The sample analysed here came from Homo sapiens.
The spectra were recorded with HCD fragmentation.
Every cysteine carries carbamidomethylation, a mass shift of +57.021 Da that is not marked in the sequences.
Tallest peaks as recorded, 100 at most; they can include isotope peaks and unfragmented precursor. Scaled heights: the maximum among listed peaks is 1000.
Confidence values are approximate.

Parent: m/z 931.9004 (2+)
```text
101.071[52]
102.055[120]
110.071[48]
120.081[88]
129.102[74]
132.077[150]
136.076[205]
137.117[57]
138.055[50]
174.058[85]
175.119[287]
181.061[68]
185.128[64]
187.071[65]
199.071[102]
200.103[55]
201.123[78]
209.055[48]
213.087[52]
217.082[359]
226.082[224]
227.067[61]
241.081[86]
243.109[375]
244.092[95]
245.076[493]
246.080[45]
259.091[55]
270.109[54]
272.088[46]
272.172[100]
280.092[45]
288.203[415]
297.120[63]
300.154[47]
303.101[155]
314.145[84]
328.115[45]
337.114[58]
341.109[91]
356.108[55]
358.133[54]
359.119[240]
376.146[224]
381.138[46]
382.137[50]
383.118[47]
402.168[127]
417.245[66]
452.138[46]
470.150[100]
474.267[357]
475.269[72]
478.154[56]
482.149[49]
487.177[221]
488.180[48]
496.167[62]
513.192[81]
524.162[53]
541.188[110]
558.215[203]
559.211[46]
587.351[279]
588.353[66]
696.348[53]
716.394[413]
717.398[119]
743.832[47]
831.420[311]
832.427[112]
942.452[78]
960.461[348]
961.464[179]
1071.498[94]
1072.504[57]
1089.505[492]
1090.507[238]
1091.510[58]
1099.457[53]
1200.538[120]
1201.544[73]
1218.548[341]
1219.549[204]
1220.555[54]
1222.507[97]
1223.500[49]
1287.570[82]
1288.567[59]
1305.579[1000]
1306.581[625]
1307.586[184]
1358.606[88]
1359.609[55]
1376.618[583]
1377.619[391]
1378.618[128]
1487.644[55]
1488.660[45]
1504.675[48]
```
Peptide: N[+0.9840]ENQASEEEDELGELR (confidence 75%); or NEN[+0.9840]QASEEEDELGELR (confidence 25%)
The peaks do not settle the modification site.
Precursor neutral mass: 1861.786 Da
Interpreted peaks for the first candidate: 175.119 = y1; 288.203 = y2; 417.245 = y3; 474.267 = y4; 587.351 = y5; 716.394 = y6; 831.420 = y7; 960.461 = y8; 1089.505 = y9; 1218.548 = y10; 1305.579 = y11; 1376.618 = y12; 1504.675 = y13; 245.076 = b2; 359.119 = b3; 487.177 = b4; 558.215 = b5; 942.452 = y8-H2O; 1071.498 = y9-H2O; 1200.538 = y10-H2O; 1287.570 = y11-H2O; 1358.606 = y12-H2O; 1487.644 = y13-NH3; 743.832 = y13-H2O^2; 227.067 = b2-H2O; 341.109 = b3-H2O; 470.150 = b4-NH3; 541.188 = b5-NH3; 217.082 = a2; 187.071 = int(GE); 200.103 = int(QA); 226.082 = int(EN-H2O); 241.081 = int(EE-H2O); 243.109 = int(NQ); 244.092 = int(EN); 259.091 = int(EE); 300.154 = int(ELG); 314.145 = int(NQA); 101.071 = Imm-Q; 102.055 = Imm-E; 246.080 = b2+i; 475.269 = y4+i; 488.180 = b4+i; 588.353 = y5+i; 717.398 = y6+i; 832.427 = y7+i; 961.464 = y8+i; 1072.504 = y9-H2O+i; 1090.507 = y9+i; 1091.510 = y9+2i; 1201.544 = y10-H2O+i; 1219.549 = y10+i; 1220.555 = y10+2i; 1288.567 = y11-H2O+i; 1306.581 = y11+i; 1307.586 = y11+2i; 1359.609 = y12-H2O+i; 1377.619 = y12+i; 1378.618 = y12+2i; 1488.660 = y13-NH3+i